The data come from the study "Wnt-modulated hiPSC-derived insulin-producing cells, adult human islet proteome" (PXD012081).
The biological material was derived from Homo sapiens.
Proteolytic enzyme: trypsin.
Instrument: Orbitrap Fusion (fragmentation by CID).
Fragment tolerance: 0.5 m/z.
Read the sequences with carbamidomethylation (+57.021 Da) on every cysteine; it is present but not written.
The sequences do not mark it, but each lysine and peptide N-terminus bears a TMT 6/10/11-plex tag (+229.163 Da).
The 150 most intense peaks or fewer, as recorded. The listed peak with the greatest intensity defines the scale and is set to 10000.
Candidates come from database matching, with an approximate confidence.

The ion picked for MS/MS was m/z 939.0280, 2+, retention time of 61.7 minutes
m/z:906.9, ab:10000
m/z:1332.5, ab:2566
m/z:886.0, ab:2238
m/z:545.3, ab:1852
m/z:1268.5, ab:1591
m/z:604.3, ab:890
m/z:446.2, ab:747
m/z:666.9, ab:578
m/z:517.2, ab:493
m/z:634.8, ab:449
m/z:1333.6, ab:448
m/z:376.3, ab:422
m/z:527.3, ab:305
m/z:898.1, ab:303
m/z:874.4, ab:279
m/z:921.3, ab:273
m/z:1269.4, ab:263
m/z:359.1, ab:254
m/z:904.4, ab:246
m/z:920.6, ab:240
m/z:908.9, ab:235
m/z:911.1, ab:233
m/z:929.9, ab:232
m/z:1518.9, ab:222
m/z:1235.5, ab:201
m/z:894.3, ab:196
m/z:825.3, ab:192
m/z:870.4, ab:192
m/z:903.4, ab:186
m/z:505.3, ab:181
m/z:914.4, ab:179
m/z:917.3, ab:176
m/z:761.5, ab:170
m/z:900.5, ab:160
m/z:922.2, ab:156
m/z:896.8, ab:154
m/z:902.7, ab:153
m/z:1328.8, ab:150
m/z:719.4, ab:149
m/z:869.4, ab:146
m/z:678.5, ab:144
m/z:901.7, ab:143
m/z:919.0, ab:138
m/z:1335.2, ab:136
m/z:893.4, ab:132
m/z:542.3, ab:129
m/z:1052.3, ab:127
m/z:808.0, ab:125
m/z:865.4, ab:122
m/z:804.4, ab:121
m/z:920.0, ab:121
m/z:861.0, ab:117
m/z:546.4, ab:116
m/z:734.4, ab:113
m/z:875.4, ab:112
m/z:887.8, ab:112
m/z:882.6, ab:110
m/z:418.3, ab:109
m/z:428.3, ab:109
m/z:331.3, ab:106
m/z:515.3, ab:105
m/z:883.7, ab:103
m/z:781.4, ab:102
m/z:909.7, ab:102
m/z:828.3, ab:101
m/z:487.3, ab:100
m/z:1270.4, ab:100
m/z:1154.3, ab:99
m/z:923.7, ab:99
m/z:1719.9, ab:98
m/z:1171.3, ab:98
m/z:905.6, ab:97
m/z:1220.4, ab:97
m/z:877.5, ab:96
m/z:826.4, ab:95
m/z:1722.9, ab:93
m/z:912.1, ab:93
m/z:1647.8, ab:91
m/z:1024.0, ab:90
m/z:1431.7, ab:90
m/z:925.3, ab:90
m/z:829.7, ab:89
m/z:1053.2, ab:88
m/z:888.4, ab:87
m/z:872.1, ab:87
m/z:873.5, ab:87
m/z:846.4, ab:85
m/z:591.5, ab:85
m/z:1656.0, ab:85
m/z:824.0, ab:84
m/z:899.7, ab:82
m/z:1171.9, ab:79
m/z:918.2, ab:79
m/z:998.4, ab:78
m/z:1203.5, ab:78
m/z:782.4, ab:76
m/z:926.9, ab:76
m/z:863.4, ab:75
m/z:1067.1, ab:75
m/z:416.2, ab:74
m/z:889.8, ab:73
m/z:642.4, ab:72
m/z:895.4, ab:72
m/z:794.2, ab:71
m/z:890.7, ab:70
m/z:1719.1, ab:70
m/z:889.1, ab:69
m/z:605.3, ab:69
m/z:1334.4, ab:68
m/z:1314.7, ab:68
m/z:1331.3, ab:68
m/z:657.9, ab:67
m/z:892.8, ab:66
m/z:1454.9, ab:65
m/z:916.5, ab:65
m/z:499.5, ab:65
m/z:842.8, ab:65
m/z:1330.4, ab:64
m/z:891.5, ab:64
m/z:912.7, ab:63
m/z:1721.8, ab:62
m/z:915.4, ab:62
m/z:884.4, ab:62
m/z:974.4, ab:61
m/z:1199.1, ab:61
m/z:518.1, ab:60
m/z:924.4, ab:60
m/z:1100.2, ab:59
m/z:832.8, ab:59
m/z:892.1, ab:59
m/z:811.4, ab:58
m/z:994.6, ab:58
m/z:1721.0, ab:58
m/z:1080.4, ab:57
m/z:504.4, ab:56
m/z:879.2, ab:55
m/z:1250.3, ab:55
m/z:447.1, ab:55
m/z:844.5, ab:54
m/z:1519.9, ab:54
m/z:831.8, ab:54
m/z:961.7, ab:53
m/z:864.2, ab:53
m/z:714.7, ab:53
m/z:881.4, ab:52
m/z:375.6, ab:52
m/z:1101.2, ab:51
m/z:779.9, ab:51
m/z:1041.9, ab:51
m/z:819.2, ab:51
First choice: ESVPPSIIM(+15.99)SSQK - 0.99
Mods: oxidation on M9
Chemical formula: C76[13C]8H143N17[15N]2O26S
Monoisotopic mass: 1876.0381 Da
Precursor error: +1.8 ppm
Matched intensity: 28%
Cleavages seen: 4 of 12
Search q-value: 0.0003
Protein: NADH dehydrogenase [ubiquinone] 1 alpha subcomplex subunit 7 (NDUFA7, O95182)
Neutral mass: 1876.041 Da
Stretches of unproven order: P4-Q12
Fragment assignments: b1 at 359.1; y1 at 376.3; b2 at 446.2; b2 M+1 at 447.1; a3 at 517.2; b3-H2O at 527.3; b3 at 545.3; b3 M+1 at 546.4; y10(2+) at 666.9; y6-H2O at 920.6; p-H2O(2+) at 929.9; b10-H2O at 1268.5; b10-H2O M+1 at 1269.4; y10 at 1332.5; y10 M+1 at 1333.6; y12 at 1518.9; y12 M+1 at 1519.9